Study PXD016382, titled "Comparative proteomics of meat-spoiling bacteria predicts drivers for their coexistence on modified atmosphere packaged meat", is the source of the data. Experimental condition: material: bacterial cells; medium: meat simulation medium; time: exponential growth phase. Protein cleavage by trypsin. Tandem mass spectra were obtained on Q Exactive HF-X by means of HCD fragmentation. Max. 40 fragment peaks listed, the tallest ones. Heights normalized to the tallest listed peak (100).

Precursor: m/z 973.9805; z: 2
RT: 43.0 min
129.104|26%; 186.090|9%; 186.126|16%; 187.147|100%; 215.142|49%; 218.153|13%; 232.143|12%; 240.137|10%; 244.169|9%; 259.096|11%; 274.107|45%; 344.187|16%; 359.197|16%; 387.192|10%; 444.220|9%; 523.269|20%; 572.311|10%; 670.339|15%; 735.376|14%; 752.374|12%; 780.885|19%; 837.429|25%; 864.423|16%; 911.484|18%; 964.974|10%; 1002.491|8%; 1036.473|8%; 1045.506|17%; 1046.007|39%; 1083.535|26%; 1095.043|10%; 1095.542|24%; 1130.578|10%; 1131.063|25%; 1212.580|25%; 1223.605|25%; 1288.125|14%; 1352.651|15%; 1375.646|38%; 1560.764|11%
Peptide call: TGDIGKYEGDQLFYQGR - almost certain
Elemental formula: C86H127N23O29; Mass error: +15.1 ppm; Backbone bonds with an ion: 10 of 16; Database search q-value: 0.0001; Protein match: D-alanine--D-alanyl carrier protein ligase (dltA, A0AAW8RBK6); Neutral mass: 1945.946 Da; Residues the ladder does not order: T1-D3, G9-D10, Q11-L12, Y14-Q15, G16-R17
What each peak is: 186.090 internal QG | 186.126 internal GK | 232.143 y2+ | 274.107 b3+ | 359.197 a4+ | 387.192 b4+ | 523.269 y4+ | 572.311 b6+ | 670.339 y5+ | 735.376 b7+ | 752.374 y12++ | 780.885 y13++ | 837.429 y14++ | 864.423 b8+ | 911.484 y7+ | 964.974 prec-H2O++ | 1036.473 b10+ | 1083.535 y9+ | 1212.580 y10+ | 1375.646 y11+ | 1560.764 y13+